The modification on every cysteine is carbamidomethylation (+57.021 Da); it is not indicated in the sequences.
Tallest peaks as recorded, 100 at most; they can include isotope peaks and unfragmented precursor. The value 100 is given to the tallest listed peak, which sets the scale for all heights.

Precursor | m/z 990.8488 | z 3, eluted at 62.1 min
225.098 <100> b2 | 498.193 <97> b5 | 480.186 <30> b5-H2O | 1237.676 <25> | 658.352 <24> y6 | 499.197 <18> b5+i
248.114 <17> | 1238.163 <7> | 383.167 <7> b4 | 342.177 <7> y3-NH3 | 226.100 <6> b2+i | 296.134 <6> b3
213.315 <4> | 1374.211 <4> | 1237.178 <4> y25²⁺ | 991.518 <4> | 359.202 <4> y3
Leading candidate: HSASDPAAAVIASAADSPRPVVIEPTTPSR
Confidence: 60%
Neutral mass: 2969.525 Da

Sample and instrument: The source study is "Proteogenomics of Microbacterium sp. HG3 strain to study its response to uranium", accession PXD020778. The analysed material came from Microbacterium sp. Sample details: strain: HG3. Enzyme used for proteolysis: trypsin. Instrument of acquisition: Q Exactive HF.